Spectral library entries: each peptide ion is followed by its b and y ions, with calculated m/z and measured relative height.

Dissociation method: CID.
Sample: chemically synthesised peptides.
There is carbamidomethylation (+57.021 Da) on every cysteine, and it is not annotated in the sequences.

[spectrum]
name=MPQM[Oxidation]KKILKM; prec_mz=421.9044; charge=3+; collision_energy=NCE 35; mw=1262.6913
m/z 150.058 (0.01) [y1]
m/z 196.122 (0.01) [y3^2]
m/z 229.101 (0.01) [b2]
m/z 252.664 (0.01) [y4^2]
m/z 278.153 (0.01) [y2]
m/z 316.648 (0.01) [b5^2]
m/z 316.712 (0.01) [y5^2]
m/z 357.159 (0.01) [b3]
m/z 380.696 (0.02) [b6^2]
m/z 380.759 (0.02) [y6^2]
m/z 391.237 (0.03) [y3]
m/z 437.238 (0.01) [b7^2]
m/z 454.277 (0.01) [y7^2]
m/z 493.780 (0.01) [b8^2]
m/z 504.194 (0.02) [b4]
m/z 504.321 (0.02) [y4]
m/z 518.306 (0.03) [y8^2]
m/z 557.827 (0.15) [b9^2]
m/z 566.833 (1.00) [y9^2]
m/z 632.289 (0.01) [b5]
m/z 632.416 (0.01) [y5]
m/z 760.384 (0.01) [b6]
m/z 760.511 (0.01) [y6]
m/z 873.469 (0.01) [b7]
m/z 907.547 (0.01) [y7]
m/z 986.553 (0.01) [b8]
m/z 1035.605 (0.01) [y8]

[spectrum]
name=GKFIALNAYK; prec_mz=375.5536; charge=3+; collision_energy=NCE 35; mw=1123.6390
m/z 147.113 (0.06) [y1]
m/z 167.100 (0.01) [b3^2]
m/z 186.124 (0.06) [b2]
m/z 191.110 (0.03) [y3^2]
m/z 223.642 (0.01) [b4^2]
m/z 248.132 (0.25) [y4^2]
m/z 259.160 (0.22) [b5^2]
m/z 304.674 (0.39) [y5^2]
m/z 310.176 (0.16) [y2]
m/z 315.702 (0.79) [b6^2]
m/z 333.192 (0.03) [b3]
m/z 340.192 (0.41) [y6^2]
m/z 381.213 (0.23) [y3]
m/z 396.734 (0.03) [y7^2]
m/z 408.242 (0.10) [b8^2]
m/z 446.276 (0.22) [b4]
m/z 470.269 (0.09) [y8^2]
m/z 495.256 (1.00) [y4]
m/z 517.313 (0.39) [b5]
m/z 534.316 (0.04) [y9^2]
m/z 608.340 (0.26) [y5]
m/z 630.397 (0.14) [b6]
m/z 679.377 (0.04) [y6]
m/z 744.440 (0.01) [b7]
m/z 815.477 (0.01) [b8]

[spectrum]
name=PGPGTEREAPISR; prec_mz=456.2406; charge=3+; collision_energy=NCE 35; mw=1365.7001
m/z 155.081 (0.05) [b2]
m/z 175.119 (0.01) [y1]
m/z 188.121 (0.01) [y3^2]
m/z 236.648 (0.01) [y4^2]
m/z 252.134 (0.01) [b3]
m/z 262.151 (0.01) [y2]
m/z 272.166 (0.01) [y5^2]
m/z 309.156 (0.01) [b4]
m/z 336.687 (0.01) [y6^2]
m/z 348.177 (0.01) [b7^2]
m/z 375.235 (0.01) [y3]
m/z 410.203 (0.01) [b5]
m/z 412.698 (0.02) [b8^2]
m/z 414.738 (0.03) [y7^2]
m/z 448.217 (0.03) [b9^2]
m/z 472.288 (0.05) [y4]
m/z 479.259 (0.01) [y8^2]
m/z 529.783 (0.03) [y9^2]
m/z 539.246 (0.01) [b6]
m/z 543.325 (0.01) [y5]
m/z 553.285 (0.01) [b11^2]
m/z 558.294 (0.07) [y10^2]
m/z 606.820 (1.00) [y11^2]
m/z 635.331 (0.49) [y12^2]
m/z 672.367 (0.01) [y6]
m/z 695.347 (0.01) [b7]
m/z 824.390 (0.01) [b8]
m/z 828.469 (0.01) [y7]
m/z 895.427 (0.01) [b9]

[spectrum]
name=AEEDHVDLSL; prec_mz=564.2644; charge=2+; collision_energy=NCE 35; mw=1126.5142
m/z 201.087 (0.14) [b2]
m/z 219.134 (0.42) [y2]
m/z 330.130 (0.01) [b3]
m/z 332.218 (0.06) [y3]
m/z 341.146 (0.01) [b6^2]
m/z 342.190 (0.01) [y6^2]
m/z 398.659 (0.01) [b7^2]
m/z 399.703 (0.01) [y7^2]
m/z 445.157 (0.02) [b4]
m/z 447.245 (0.04) [y4]
m/z 455.201 (0.08) [b8^2]
m/z 464.225 (0.01) [y8^2]
m/z 498.717 (0.76) [b9^2]
m/z 528.746 (0.02) [y9^2]
m/z 546.313 (0.18) [y5]
m/z 582.215 (0.03) [b5]
m/z 681.284 (0.11) [b6]
m/z 683.372 (0.02) [y6]
m/z 796.311 (0.23) [b7]
m/z 798.399 (0.03) [y7]
m/z 909.395 (1.00) [b8]
m/z 927.442 (0.13) [y8]
m/z 996.427 (0.57) [b9]
m/z 1056.484 (0.01) [y9]

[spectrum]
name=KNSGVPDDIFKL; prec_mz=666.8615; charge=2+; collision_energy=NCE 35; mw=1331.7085
m/z 243.145 (0.07) [b2]
m/z 260.197 (0.09) [y2]
m/z 292.164 (0.01) [b6^2]
m/z 330.177 (0.03) [b3]
m/z 387.199 (0.01) [b4]
m/z 407.190 (0.10) [b8^2]
m/z 407.265 (0.10) [y3]
m/z 424.232 (0.02) [y7^2]
m/z 463.733 (0.01) [b9^2]
m/z 486.267 (0.53) [b5]
m/z 502.277 (0.01) [y9^2]
m/z 520.349 (0.14) [y4]
m/z 537.267 (0.01) [b10^2]
m/z 545.793 (0.01) [y10^2]
m/z 583.320 (0.02) [b6]
m/z 601.314 (0.07) [b11^2]
m/z 602.814 (0.02) [y11^2]
m/z 635.376 (0.19) [y5]
m/z 698.347 (0.15) [b7]
m/z 750.403 (0.02) [y6]
m/z 813.374 (0.24) [b8]
m/z 847.456 (1.00) [y7]
m/z 926.458 (0.32) [b9]
m/z 946.524 (0.03) [y8]
m/z 1003.546 (0.06) [y9]
m/z 1073.526 (0.60) [b10]
m/z 1090.578 (0.14) [y10]
m/z 1201.621 (0.01) [b11]
m/z 1204.621 (0.30) [y11]

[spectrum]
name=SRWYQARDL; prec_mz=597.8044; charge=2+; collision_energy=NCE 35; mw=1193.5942
m/z 244.140 (0.06) [b2]
m/z 247.129 (0.02) [y2]
m/z 297.145 (0.01) [b4^2]
m/z 301.666 (0.01) [y5^2]
m/z 361.174 (0.01) [b5^2]
m/z 383.198 (0.01) [y6^2]
m/z 403.230 (0.04) [y3]
m/z 430.220 (0.03) [b3]
m/z 474.267 (0.09) [y4]
m/z 474.744 (0.31) [b7^2]
m/z 476.238 (0.02) [y7^2]
m/z 532.257 (1.00) [b8^2]
m/z 554.288 (0.05) [y8^2]
m/z 593.283 (0.01) [b4]
m/z 602.326 (0.02) [y5]
m/z 721.342 (0.11) [b5]
m/z 765.389 (0.14) [y6]
m/z 792.379 (0.10) [b6]
m/z 948.480 (0.01) [b7]
m/z 951.468 (0.23) [y7]
m/z 1107.569 (0.01) [y8]

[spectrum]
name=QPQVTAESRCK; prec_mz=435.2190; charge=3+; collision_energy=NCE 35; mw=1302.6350
m/z 147.113 (0.01) [y1]
m/z 226.119 (0.01) [b2]
m/z 232.126 (0.01) [y3^2]
m/z 275.642 (0.06) [y4^2]
m/z 307.143 (0.01) [y2]
m/z 340.163 (0.06) [y5^2]
m/z 354.177 (0.07) [b3]
m/z 375.682 (0.15) [y6^2]
m/z 426.206 (1.00) [y7^2]
m/z 453.246 (0.01) [b4]
m/z 463.245 (0.01) [y3]
m/z 475.740 (0.31) [y8^2]
m/z 539.769 (0.20) [y9^2]
m/z 550.277 (0.01) [y4]
m/z 579.272 (0.01) [b10^2]
m/z 588.296 (0.01) [y10^2]
m/z 750.356 (0.01) [y6]
m/z 754.373 (0.01) [b7]

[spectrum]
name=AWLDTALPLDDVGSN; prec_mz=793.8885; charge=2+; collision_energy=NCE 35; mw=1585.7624
m/z 258.124 (0.01) [b2]
m/z 277.114 (0.01) [y3]
m/z 371.208 (0.01) [b3]
m/z 376.183 (0.01) [y4]
m/z 486.235 (0.02) [b4]
m/z 491.210 (0.01) [y5]
m/z 587.282 (0.03) [b5]
m/z 606.237 (0.03) [y6]
m/z 658.320 (0.15) [b6]
m/z 719.321 (0.03) [y7]
m/z 771.404 (0.87) [b7]
m/z 816.373 (1.00) [y8]
m/z 868.456 (0.01) [b8]
m/z 929.457 (0.13) [y9]
m/z 981.540 (0.03) [b9]
m/z 1000.495 (0.03) [y10]
m/z 1096.567 (0.02) [b10]
m/z 1101.542 (0.04) [y11]
m/z 1211.594 (0.01) [b11]
m/z 1216.569 (0.03) [y12]
m/z 1310.663 (0.03) [b12]
m/z 1367.684 (0.01) [b13]
m/z 1454.716 (0.01) [b14]

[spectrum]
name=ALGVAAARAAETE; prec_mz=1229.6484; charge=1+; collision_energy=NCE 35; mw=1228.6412
m/z 341.218 (0.01) [b4]
m/z 378.151 (0.01) [y3]
m/z 412.255 (0.01) [b5]
m/z 483.293 (0.03) [b6]
m/z 520.225 (0.01) [y5]
m/z 554.330 (0.03) [b7]
m/z 676.326 (0.04) [y6]
m/z 710.431 (0.24) [b8]
m/z 747.363 (0.04) [y7]
m/z 781.468 (0.08) [b9]
m/z 818.400 (0.06) [y8]
m/z 852.505 (0.10) [b10]
m/z 889.437 (0.05) [y9]
m/z 981.548 (1.00) [b11]
m/z 988.506 (0.04) [y10]
m/z 1045.527 (0.15) [y11]
m/z 1082.595 (0.26) [b12]
m/z 1158.611 (0.03) [y12]